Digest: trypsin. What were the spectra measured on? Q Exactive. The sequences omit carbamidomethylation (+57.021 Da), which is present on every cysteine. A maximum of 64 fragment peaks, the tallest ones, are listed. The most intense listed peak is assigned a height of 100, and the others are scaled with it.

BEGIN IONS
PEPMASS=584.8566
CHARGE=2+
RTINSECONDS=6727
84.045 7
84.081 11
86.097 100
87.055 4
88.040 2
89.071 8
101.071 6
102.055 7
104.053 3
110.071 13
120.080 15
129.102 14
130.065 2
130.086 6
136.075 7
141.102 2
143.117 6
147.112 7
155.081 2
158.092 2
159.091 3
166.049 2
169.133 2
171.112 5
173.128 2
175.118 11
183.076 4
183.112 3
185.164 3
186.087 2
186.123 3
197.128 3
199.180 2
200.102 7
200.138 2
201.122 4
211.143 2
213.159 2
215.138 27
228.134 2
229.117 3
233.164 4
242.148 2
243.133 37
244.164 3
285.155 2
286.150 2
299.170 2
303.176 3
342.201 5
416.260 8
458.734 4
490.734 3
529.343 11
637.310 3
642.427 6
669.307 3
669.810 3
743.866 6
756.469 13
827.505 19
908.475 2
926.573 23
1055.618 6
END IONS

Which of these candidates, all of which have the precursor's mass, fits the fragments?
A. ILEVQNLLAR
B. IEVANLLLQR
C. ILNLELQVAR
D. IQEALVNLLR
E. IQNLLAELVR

Pick B, IEVANLLLQR. b and y ions matched: 2 for A, 11 for B, 2 for C, 3 for D and 3 for E.

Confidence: very high, 99%
Annotated peaks: 175.118 [y1] | 303.176 [y2] | 416.260 [y3] | 529.343 [y4] | 642.427 [y5] | 756.469 [y6] | 827.505 [y7] | 926.573 [y8] | 1055.618 [y9] | 243.133 [b2] | 342.201 [b3] | 158.092 [y1-NH3] | 286.150 [y2-NH3] | 215.138 [a2] | 143.117 [internal VA-CO] | 171.112 [internal VA] | 186.087 [internal AN] | 200.138 [internal NL-CO] | 201.122 [internal EV-CO] | 228.134 [internal NL] | 229.117 [internal EV] | 242.148 [internal LQ] | 285.155 [internal VAN] | 299.170 [internal ANL] | 84.045 [E-H2O immonium] | 86.097 [L/I immonium] | 87.055 [N immonium] | 101.071 [Q immonium] | 102.055 [E immonium]